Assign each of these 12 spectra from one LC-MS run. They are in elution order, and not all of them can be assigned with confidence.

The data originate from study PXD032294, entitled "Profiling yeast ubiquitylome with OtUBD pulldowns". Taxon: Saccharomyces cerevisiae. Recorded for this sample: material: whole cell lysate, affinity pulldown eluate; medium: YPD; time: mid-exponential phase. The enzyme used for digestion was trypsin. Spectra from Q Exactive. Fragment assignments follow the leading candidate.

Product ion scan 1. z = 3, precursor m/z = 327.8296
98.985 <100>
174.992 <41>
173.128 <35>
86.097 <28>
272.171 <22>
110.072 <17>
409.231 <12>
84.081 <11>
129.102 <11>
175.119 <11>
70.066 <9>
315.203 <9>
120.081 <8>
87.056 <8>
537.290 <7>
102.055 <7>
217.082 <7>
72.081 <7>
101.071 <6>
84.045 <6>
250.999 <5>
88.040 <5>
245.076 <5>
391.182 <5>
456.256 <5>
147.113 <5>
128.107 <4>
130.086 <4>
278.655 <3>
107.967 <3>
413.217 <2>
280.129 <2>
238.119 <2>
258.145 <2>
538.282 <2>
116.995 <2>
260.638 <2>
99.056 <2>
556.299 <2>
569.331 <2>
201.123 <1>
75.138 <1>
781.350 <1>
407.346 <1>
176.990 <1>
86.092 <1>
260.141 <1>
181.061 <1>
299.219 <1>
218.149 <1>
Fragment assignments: none
Sequence: unassigned

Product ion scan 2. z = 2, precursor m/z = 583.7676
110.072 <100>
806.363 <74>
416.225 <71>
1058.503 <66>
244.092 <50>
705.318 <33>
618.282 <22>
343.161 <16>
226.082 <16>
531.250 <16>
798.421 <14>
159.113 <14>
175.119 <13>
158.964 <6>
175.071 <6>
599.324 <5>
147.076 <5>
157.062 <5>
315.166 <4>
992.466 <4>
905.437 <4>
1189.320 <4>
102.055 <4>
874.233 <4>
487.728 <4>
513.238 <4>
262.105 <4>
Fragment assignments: none
Sequence: no confident match

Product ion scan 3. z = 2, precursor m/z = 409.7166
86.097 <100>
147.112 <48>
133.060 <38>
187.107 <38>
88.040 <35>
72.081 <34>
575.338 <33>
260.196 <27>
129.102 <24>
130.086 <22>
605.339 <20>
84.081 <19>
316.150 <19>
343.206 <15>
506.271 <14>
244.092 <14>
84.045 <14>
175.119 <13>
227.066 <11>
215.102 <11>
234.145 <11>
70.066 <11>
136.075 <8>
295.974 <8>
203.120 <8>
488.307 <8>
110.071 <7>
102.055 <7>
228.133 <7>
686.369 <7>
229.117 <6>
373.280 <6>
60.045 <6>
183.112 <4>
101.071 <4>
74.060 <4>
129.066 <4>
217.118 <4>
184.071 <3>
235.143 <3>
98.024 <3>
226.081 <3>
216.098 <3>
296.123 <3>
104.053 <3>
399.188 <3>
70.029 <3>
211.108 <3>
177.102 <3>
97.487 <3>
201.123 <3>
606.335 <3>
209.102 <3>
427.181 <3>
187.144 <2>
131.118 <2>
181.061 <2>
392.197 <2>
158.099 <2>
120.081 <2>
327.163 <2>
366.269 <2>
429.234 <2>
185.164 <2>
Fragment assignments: 60.045: imm. S; 84.045: imm. Q-NH3; 84.081: imm. K-NH3; 86.097: imm. L/I; 88.040: a1; 101.071: imm. Q; 129.102: y1-H2O; 130.086: y1-NH3; 147.112: y1; 201.123: DL-CO internal; 216.098: a2; 226.081: b2-H2O; 227.066: b2-NH3; 229.117: DL internal; 244.092: b2; 260.196: y2; 316.150: SDL internal; 373.280: y3; 429.234: SDLI internal; 488.307: y4; 575.338: y5; 686.369: y6-NH3
Sequence: DQSDLIK - 0.85
Calculated monoisotopic mass: 817.4181 Da

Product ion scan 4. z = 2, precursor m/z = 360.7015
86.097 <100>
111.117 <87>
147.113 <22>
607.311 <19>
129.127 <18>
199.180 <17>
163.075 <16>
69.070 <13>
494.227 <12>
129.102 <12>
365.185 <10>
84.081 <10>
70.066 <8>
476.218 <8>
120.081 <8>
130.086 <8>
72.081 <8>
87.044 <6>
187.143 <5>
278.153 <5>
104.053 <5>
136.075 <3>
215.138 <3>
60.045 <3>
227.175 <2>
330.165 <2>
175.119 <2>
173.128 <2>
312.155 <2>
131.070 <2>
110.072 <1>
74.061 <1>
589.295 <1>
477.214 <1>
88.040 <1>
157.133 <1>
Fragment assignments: none
Sequence: unidentified

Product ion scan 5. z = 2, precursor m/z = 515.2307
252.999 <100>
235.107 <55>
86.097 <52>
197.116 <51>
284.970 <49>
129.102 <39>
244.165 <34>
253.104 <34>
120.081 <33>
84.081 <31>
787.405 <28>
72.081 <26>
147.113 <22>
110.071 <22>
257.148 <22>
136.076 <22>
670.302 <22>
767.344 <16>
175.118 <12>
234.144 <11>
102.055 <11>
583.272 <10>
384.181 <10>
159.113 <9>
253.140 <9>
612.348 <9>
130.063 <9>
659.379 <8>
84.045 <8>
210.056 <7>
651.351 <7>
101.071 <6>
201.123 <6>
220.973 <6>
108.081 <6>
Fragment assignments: 84.045: imm. E-H2O; 84.081: imm. K-NH3; 102.055: imm. E; 120.081: imm. F; 129.102: y1-H2O; 136.076: imm. Y; 147.113: y1; 234.144: y2; 235.107: a2; 384.181: y7^2; 583.272: y5; 670.302: y6
Sequence: DFPSYGESK - 0.95
Calculated monoisotopic mass: 1028.4451 Da

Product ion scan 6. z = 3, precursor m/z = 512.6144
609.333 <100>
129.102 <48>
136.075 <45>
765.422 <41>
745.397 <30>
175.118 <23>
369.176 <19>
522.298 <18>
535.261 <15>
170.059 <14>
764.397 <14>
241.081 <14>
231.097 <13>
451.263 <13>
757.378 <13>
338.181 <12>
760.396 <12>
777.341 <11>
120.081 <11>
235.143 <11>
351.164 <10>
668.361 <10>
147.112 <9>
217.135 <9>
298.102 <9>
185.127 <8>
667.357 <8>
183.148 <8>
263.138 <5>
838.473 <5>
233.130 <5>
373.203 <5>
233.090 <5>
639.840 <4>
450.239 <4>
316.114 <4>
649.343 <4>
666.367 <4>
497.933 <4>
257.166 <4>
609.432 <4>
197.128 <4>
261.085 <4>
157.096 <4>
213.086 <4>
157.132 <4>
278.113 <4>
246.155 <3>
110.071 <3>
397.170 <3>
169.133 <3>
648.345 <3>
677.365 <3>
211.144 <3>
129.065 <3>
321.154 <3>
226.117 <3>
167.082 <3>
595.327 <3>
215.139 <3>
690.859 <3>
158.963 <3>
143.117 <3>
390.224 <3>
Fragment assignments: 136.075: imm. Y; 175.118: y1; 390.224: y6^2; 595.327: y4; 639.840: y10^2; 648.345: y5-H2O; 649.343: y5-NH3; 666.367: y5; 757.378: b6
Sequence: TRLEQEIATYRR - 0.70

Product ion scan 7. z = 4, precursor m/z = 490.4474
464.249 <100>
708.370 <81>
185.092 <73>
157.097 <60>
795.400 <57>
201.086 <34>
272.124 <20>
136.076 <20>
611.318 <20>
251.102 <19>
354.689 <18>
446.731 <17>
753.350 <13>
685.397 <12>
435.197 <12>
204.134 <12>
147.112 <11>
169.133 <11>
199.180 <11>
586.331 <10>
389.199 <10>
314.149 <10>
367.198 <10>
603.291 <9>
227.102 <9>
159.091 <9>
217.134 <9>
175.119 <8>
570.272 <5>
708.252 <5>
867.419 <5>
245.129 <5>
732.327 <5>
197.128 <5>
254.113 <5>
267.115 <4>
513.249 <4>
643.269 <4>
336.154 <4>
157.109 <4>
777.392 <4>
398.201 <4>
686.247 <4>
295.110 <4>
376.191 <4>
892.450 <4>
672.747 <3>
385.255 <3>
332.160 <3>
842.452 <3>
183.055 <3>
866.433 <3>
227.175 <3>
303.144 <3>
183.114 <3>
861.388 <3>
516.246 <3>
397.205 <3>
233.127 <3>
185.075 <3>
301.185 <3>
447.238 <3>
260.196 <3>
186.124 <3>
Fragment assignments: none
Sequence: no peptide assigned
Part of the spectrum fits: SPSPFPYGK [z=2] - 147.112: y1; 185.092: b2; 204.134: y2; 272.124: b3; 367.198: y3; 464.249: y4; 516.246: b5; 611.318: y5; 708.370: y6; 795.400: y7; 892.450: y8

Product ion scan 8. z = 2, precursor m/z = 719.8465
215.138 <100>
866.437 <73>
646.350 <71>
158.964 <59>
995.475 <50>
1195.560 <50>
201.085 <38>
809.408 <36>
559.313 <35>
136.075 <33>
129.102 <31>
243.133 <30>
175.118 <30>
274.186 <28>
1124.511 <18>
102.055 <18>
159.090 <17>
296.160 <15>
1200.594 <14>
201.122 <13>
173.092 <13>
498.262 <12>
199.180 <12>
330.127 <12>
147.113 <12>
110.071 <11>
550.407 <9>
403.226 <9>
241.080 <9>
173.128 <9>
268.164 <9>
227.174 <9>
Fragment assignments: none
Sequence: unassigned

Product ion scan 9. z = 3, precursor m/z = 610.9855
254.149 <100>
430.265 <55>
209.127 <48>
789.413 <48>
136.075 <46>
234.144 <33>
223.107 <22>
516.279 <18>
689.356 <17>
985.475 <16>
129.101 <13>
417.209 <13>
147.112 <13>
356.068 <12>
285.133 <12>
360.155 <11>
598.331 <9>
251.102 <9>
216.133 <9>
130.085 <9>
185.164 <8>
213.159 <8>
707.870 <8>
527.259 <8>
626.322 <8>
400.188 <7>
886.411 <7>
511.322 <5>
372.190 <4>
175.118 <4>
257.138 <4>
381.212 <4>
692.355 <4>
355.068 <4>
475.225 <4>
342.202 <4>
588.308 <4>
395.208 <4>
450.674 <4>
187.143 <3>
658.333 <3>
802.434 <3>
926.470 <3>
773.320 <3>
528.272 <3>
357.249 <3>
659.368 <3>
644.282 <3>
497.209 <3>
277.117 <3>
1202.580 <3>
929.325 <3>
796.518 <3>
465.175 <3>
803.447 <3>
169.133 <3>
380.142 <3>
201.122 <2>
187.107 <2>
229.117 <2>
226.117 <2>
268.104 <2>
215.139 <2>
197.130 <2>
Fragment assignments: none
Sequence: unassigned

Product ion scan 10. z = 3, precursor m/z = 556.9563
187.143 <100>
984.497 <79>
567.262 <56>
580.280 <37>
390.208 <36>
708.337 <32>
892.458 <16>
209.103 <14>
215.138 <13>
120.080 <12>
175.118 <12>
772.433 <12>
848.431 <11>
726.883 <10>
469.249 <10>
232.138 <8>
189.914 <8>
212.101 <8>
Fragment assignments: none
Sequence: unknown

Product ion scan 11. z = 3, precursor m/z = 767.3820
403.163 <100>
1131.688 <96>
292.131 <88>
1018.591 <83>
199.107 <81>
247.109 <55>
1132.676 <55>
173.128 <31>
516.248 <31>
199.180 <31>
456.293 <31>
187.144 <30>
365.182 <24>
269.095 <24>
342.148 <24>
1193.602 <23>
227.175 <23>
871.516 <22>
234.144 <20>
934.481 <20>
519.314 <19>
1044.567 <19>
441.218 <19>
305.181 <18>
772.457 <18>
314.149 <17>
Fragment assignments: none
Sequence: not identified

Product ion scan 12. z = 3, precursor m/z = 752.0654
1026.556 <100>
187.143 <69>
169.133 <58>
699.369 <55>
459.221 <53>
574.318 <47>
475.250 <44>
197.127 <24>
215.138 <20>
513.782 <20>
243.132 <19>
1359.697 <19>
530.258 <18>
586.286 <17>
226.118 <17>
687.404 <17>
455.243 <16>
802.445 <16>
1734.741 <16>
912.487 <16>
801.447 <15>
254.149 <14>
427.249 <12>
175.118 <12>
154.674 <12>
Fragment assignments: none
Sequence: none found